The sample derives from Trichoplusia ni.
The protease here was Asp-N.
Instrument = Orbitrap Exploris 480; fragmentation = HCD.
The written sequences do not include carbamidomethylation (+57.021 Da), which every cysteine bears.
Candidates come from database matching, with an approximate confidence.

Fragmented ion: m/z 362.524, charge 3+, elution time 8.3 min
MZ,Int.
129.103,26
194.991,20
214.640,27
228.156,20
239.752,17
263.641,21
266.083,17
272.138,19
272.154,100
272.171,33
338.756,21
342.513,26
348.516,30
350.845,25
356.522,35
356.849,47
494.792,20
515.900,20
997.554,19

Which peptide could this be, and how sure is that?
1. DRRDDRPR | 0.99

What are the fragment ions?
214.640 -> y3^2, 263.641 -> y4-NH3^2, 272.138 -> b2, 272.154 -> y4^2, 272.171 -> y2, 356.522 -> parent-H2O^3, 356.849 -> parent-NH3^3

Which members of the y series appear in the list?
y2, y3 and y4.

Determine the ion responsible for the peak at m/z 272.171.
The ion observed at m/z 272.171 is y2. It represents the last 2 residues (PR), charge 1+.

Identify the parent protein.
Eukaryotic translation initiation factor 3 subunit A (LOC113502878, A0A7E5WI27), residues 999 to 1006.

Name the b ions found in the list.
b2.